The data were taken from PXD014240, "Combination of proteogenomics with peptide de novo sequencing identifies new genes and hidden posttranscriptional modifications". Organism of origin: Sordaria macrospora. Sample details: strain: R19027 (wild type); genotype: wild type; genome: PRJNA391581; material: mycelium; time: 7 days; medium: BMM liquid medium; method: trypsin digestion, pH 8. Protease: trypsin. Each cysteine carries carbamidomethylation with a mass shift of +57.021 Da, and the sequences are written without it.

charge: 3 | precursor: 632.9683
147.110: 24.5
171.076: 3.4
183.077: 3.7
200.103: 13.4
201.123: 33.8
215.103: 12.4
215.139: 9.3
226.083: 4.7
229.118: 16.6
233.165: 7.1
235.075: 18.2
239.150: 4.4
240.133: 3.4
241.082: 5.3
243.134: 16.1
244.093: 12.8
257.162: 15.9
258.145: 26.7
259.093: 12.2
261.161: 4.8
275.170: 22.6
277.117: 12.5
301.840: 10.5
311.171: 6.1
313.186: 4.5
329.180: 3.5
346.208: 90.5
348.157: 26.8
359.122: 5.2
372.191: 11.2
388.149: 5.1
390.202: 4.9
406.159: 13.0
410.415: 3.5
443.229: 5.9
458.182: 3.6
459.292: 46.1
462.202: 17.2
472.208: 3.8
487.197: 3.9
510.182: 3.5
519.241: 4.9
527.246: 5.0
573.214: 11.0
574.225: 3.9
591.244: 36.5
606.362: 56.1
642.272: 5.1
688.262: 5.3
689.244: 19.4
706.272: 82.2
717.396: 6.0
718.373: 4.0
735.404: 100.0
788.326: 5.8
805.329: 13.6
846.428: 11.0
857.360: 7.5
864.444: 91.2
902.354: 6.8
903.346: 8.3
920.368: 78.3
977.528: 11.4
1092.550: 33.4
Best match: M(ox)SLNEDVDLEEFIAQK [99%]
Molecular formula: C81H129N19O31S; Precursor mass error: +0.4 ppm; Matched intensity: 93%; Bonds covered: 14 of 15; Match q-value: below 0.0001; From protein: 26S proteasome regulatory subunit 4 homolog (SMACR_03926, A0A8S8ZW13); Location: 391-406; Observed mass: 1895.883 Da
Assigned peaks: y1 147.110 | y2 275.170 | y3 346.208 | y4 459.292 | y5 606.362 | y6 735.404 | y7 864.444 | y8 977.528 | y9 1092.550 | b2 235.075 | b3 348.157 | b4 462.202 | b5 591.244 | b6 706.272 | b7 805.329 | b8 920.368 | y2-H2O 257.162 | y2-NH3 258.145 | y3-NH3 329.180 | y6-H2O 717.396 | y6-NH3 718.373 | y7-H2O 846.428 | b2-CH4SO 171.076 | b5-CH4SO 527.246 | b5-NH3 574.225 | b6-CH4SO 642.272 | b6-H2O 688.262 | b6-NH3 689.244 | b8-H2O 902.354 | b8-NH3 903.346 | internal AQ 200.103 | internal SL 201.123 | internal DV 215.103 | internal LE-CO 215.139 | internal NE-H2O 226.083 | internal DL 229.118 | internal FI-CO 233.165 | internal EE-H2O 241.082 | internal LE 243.134 | internal NE 244.093 | internal EE 259.093 | internal FI 261.161 | internal EF 277.117 | internal IAQ 313.186 | internal NED 359.122 | internal EFI-H2O 372.191 | internal EEF-H2O 388.149 | internal EFI 390.202 | internal EEF 406.159 | internal LEEF 519.241